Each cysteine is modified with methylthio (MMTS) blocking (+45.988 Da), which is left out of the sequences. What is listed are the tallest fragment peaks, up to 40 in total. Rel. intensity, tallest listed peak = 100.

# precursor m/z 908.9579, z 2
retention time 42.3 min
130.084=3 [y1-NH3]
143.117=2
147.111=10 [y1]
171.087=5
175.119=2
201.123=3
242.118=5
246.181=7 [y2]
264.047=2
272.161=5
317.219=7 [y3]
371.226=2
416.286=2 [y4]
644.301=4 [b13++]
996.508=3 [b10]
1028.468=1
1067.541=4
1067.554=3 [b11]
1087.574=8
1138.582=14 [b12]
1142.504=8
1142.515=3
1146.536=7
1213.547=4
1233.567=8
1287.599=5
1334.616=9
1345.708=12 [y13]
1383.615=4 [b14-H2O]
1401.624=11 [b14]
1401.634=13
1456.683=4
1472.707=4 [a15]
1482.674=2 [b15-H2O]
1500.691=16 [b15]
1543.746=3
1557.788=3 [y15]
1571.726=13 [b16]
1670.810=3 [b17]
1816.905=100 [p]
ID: STAPDTRPVAAACNVAVK (confidence 0.99)
PTMs: only the fixed ones
Chemical formula: C75H129N23O25S2
Monoisotopic mass: 1815.8971 Da
Intensity explained: 69%
Bond coverage: 10 of 17
Protein: Vitellogenin-like (AOXY_G13922, A0AAD8G1Q3)
Observed mass: 1815.901 Da
Residues the ladder does not order: S1-A3, P4-D5, T6-A10

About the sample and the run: The sample originates from Acipenser baerii. Enzymatic digestion was performed using trypsin. Spectra from Orbitrap Exploris 480.